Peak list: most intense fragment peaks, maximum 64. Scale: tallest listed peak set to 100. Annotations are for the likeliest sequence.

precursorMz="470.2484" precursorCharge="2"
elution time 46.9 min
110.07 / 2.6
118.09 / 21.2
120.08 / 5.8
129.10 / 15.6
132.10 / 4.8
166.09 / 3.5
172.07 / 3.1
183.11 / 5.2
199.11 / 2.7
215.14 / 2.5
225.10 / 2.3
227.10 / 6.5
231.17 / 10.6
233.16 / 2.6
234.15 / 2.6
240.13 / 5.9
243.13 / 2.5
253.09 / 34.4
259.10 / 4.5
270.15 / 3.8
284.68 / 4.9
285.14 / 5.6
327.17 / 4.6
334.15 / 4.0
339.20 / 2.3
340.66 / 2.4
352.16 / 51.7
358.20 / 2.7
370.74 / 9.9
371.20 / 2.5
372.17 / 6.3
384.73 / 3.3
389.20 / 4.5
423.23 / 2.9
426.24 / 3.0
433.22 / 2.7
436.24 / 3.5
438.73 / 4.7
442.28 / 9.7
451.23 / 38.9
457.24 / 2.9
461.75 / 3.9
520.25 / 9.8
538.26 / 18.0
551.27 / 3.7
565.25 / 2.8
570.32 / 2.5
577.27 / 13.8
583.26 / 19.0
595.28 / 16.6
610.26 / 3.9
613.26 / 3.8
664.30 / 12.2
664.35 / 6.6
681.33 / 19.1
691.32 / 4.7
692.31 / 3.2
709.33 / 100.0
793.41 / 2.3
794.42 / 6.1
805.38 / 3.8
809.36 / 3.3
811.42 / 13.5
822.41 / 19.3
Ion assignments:
118.09 y1 +V
231.17 y2 +L
253.09 b2 +DH
352.16 b3 +V
451.23 b4 +V
538.26 b5 +S
595.28 b6 +G
709.33 b7 +N
822.41 b8 +L
570.32 y6-H2O
334.15 b3-H2O
433.22 b4-H2O
520.25 b5-H2O
577.27 b6-H2O
691.32 b7-H2O
692.31 b7-NH3
805.38 b8-NH3
225.10 a2
423.23 a4
681.33 a7
794.42 a8
172.07 internal-GN
259.10 internal-SGN
110.07 Imm-H
Likeliest peptide: DHVVSGNLV, 99%
Modified residues: none; Molecular formula: C40H66N12O14; Calculated mass: 938.4821 Da; Precursor mass error: +0.1 ppm; Share of listed intensity explained: 65%; Bonds covered: 7 of 8; Protein match: All-trans-retinol dehydrogenase [NAD(+)] ADH1B (ADH1B, P00325); Protein's organism: Homo sapiens

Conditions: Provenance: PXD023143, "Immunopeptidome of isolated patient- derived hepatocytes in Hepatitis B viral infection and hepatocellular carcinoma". Sample source (organism): Homo sapiens. Recorded for this sample: extract: HLA-I bound peptides (immunoprecipitation). There was no protease digestion in this experiment. Mass spectrometer: Orbitrap Fusion Lumos. Fragmentation method: HCD.